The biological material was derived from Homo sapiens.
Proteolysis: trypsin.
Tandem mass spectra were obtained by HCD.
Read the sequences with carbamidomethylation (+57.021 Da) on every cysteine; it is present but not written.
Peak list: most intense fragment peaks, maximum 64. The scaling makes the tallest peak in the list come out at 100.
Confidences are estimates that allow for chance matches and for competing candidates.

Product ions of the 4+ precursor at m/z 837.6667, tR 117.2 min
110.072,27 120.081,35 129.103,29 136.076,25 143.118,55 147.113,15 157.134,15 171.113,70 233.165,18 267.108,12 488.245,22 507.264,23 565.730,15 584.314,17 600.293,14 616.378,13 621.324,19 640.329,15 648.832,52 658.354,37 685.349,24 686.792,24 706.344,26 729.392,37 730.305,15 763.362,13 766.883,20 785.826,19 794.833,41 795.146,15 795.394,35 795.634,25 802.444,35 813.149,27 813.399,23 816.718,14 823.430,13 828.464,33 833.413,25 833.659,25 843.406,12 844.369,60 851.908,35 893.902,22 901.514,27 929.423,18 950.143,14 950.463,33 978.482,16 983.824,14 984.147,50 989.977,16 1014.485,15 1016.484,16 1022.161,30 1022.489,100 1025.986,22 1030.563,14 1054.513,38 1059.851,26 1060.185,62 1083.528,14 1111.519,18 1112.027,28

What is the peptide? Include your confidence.
1) VAIDTGYRHIDGAYIYQN[Deamidated]EHEVGEAIREK | very likely, 95%

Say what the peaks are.
110.072  imm. H
129.103  y1-H2O
136.076  imm. Y
143.118  a2
147.113  y1
171.113  b2
267.108  EH internal
507.264  b9++
584.314  y10++
616.378  y5
621.324  b11++
640.329  y11-NH3++
648.832  y11++
685.349  b13++
706.344  y12++
766.883  b14++
802.444  y7
823.430  b15++
833.413  precursor-NH3++++
833.659  precursor-NH3++++ iso1
843.406  y14-NH3++
851.908  y14++
901.514  y8
950.143  y24+++
983.824  y25+++
989.977  y16++
1016.484  y17-H2O++
1022.161  y26+++
1022.489  y26+++ iso1
1030.563  y9
1059.851  y27+++
1060.185  y27+++ iso1
1083.528  y28+++
1111.519  y19++
1112.027  y19++ iso1

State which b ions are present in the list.
b2, b9, b11, b13, b14 and b15.

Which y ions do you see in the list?
y1, y5, y7, y8, y9, y10, y11, y12, y14, y16, y19, y24, y25, y26, y27 and y28.